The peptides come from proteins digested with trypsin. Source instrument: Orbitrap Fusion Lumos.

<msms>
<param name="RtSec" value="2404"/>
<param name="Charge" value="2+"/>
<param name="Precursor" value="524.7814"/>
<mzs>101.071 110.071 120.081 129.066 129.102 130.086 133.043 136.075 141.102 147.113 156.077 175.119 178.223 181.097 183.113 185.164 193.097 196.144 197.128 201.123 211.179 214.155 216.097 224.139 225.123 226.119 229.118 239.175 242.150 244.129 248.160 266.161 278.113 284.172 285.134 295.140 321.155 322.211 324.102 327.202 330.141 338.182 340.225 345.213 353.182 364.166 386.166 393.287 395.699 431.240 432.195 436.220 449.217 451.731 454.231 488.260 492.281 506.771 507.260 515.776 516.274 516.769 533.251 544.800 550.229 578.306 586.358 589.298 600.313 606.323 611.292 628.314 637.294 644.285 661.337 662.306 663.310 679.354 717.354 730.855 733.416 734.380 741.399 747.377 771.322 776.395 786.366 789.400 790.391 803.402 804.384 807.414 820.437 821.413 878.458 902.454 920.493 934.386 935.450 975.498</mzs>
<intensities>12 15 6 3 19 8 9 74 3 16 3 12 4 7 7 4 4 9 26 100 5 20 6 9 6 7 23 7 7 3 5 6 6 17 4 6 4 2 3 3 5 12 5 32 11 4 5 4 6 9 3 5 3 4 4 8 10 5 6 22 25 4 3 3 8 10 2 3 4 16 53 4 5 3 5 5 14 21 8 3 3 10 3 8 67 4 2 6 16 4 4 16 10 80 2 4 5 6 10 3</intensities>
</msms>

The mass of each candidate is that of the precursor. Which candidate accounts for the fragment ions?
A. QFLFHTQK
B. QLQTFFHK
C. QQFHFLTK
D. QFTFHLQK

QLQTFFHK, choice B. Matched fragment ions of the b and y series: 4 for A, 10 for B, 5 for C and 4 for D.

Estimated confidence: 90%
Could also be: QIQTFFHK, 5%
Marked peaks (top candidate): 101.071 (a1); 110.071 (imm H); 120.081 (imm F); 129.102 (y1-H2O); 130.086 (y1-NH3); 147.113 (y1); 214.155 (a2); 224.139 (b2-H2O); 225.123 (b2-NH3); 242.150 (b2); 266.161 (y2-H2O); 284.172 (y2); 353.182 (b3-NH3); 395.699 (y6-NH3(2+)); 431.240 (y3); 451.731 (b7(2+)); 454.231 (b4-NH3); 515.776 (precursor-H2O(2+)); 516.274 (precursor-NH3(2+)); 533.251 (int. TFFH); 578.306 (y4); 600.313 (b5-H2O); 661.337 (y5-H2O); 679.354 (y5); 747.377 (b6-H2O); 789.400 (y6-H2O); 790.391 (y6-NH3); 807.414 (y6); 902.454 (b7); 920.493 (y7)
Further peaks fit a co-eluting peptide: DLSQNFPTK, charge 2, m/z 525.27; its peaks: 229.118 (b2); 248.160 (y2); 345.213 (y3); 492.281 (y4); 606.323 (y5); 734.380 (y6); 821.413 (y7)